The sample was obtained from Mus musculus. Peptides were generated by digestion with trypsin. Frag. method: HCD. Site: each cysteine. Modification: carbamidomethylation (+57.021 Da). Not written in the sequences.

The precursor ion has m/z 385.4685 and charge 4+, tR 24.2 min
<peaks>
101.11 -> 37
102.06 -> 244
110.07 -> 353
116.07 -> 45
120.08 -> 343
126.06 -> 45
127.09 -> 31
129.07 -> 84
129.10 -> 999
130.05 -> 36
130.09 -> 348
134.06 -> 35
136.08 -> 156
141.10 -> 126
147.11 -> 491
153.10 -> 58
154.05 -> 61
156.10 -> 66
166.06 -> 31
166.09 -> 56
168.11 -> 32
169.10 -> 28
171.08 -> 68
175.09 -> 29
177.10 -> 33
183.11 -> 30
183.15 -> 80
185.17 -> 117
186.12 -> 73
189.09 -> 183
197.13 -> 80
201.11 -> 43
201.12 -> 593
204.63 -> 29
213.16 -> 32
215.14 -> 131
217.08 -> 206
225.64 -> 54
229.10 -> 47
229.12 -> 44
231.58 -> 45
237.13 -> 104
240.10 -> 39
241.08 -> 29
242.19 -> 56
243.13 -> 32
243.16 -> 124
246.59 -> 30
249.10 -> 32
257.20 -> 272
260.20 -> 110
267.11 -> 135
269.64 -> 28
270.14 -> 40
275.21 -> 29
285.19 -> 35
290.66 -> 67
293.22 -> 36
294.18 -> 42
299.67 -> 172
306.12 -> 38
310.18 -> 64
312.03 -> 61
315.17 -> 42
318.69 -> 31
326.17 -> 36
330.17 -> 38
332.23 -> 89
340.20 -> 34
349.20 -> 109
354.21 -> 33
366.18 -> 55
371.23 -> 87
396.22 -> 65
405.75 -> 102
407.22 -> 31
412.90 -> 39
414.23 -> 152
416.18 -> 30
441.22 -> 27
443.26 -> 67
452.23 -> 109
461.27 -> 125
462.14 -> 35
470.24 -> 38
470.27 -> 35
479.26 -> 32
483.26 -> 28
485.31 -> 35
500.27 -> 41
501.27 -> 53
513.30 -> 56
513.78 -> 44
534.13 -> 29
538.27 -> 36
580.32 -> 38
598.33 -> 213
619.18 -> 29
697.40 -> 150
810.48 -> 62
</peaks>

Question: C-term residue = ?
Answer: K = lysine.

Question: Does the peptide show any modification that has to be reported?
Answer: No, nothing to report.

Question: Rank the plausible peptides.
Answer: DIKGVSEIVHEGKK [99%]

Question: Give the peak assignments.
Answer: {"129.10": "y1-H2O+", "201.12": "a2+", "147.11": "y1+", "110.07": "immonium H", "130.09": "y1-NH3+", "257.20": "y2-H2O+", "102.06": "immonium E", "598.33": "y5+", "299.67": "y5++", "414.23": "b4+", "697.40": "y6+", "461.27": "y4+", "452.23": "int. HEGK", "349.20": "y6++", "405.75": "y7++", "332.23": "y3+", "443.26": "y4-H2O+", "290.66": "y5-H2O++", "396.22": "b4-H2O+", "810.48": "y7+", "513.30": "b5+", "366.18": "int. VHE", "513.78": "y9++", "229.12": "b2+", "315.17": "int. EGK", "580.32": "y5-H2O+", "330.17": "int. SEI", "101.11": "immonium K", "470.27": "y8++", "285.19": "int. KGV", "485.31": "a5+", "340.20": "y6-H2O++", "479.26": "int. EIVH", "275.21": "y2+"}

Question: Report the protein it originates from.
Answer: Fatty acid-binding protein, liver (Fabp1, P12710), residues 34 to 47.

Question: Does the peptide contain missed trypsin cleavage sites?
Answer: Uncut after K3 and K13; total 2.

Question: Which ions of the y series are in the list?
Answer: y1, y2, y3, y4, y5, y6, y7, y8 and y9.

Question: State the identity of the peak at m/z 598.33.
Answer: m/z 598.33, ion y5+, the last 5 residues (HEGKK), charge 1+.